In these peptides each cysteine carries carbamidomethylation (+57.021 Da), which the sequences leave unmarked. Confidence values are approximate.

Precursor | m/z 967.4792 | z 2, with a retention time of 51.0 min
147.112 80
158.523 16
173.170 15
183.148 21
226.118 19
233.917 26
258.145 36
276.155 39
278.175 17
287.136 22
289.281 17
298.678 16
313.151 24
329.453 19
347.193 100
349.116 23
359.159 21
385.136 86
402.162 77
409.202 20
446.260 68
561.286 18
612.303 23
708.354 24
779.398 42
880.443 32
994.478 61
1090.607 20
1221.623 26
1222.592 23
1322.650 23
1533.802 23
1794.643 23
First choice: [Carbamyl]-KDDPLTNLNTAFDVAEK
Conf.: near certain
PTMs: carbamylation on the N-terminus
Molecular formula: C83H132N22O31
Theoretical neutral mass: 1932.9429 Da
Bonds covered: 13 of 16
Source protein: Alpha-actinin-1 (ACTN1, P12814)
Location: 198-214
Taxon: Homo sapiens
Observed mass: 1932.944 Da
Residues whose order the peaks leave open: K1-D2, P4-L5, N7-L8
Annotated peaks: {"347.193": "y3+", "385.136": "b3-NH3+", "147.112": "y1+", "402.162": "b3+", "446.260": "y4+", "994.478": "y9+", "779.398": "y7+", "276.155": "y2+", "258.145": "y2-H2O+", "880.443": "y8+", "1221.623": "y11+", "708.354": "y6+", "1322.650": "y12+", "612.303": "b5+", "287.136": "b2+", "561.286": "y5+"}

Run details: The material is from Homo sapiens. Recorded for this sample: material: lung tissue; clinical group: adjacent non-tumor lung; method: label-free LC-MS/MS, Q Exactive, basic reversed-phase fractionation; fraction: bRPLC fraction 03. Digestion of the proteins employed trypsin. Fragmentation type: HCD.